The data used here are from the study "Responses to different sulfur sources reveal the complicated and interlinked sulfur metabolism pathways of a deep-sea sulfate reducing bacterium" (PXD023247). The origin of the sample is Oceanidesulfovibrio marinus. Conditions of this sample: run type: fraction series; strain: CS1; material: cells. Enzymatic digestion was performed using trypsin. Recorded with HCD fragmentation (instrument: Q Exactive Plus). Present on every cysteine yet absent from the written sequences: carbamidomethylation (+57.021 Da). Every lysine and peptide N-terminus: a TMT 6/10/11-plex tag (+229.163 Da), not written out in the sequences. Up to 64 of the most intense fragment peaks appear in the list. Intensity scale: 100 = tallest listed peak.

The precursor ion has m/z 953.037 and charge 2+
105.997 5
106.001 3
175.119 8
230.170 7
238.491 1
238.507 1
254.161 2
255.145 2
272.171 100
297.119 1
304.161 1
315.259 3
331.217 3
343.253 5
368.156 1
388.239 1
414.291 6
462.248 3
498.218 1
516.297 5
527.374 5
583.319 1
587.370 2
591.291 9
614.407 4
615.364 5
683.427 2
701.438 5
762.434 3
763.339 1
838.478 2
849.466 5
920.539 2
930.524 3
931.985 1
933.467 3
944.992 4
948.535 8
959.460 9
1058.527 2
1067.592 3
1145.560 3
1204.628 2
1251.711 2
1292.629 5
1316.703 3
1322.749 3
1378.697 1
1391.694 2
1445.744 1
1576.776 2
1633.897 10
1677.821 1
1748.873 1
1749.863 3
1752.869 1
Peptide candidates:
  IAISSPGPDLAAPVDPR (firm)
Modifications: only the fixed ones | Chemical formula: C82[13C]4H142N21[15N]O26 | Cleavages seen: 10 of 16 | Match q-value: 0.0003 | Protein: Dinitrogenase iron-molybdenum cofactor biosynthesis protein (DQK91_17270, A0A6P1ZC03) | Protein positions: 3-19 | Measured neutral mass: 1904.059 Da
Peaks accounted for: 272.17 (y2) | 1633.90 (b15) | 175.12 (y1) | 230.17 (whole tag) | 414.29 (b2) | 701.44 (b5) | 527.37 (b3) | 343.25 (b1) | 614.41 (b4) | 1067.59 (b9) | 1322.75 (b12) | 315.26 (a1) | 255.15 (y2-NH3) | 838.48 (y8) | 683.43 (b5-H2O) | 1204.63 (y12) | 1251.71 (b11) | 254.16 (y2-H2O) | 583.32 (y5) | 1378.70 (y14)
Probable co-eluting peptide: TGQVFSVPVGDEVMGR/2 at m/z 954.00, with 388.24 (b2) | 462.25 (y4) | 516.30 (b3) | 591.29 (y5) | 615.36 (b4) | 762.43 (b5) | 763.34 (y7) | 849.47 (b6) | 948.54 (b7) | 959.46 (y9) | 1058.53 (y10) | 1145.56 (y11) | 1292.63 (y12) | 1316.70 (b11) | 1391.69 (y13) | 1445.74 (b12) | 1576.78 (y15)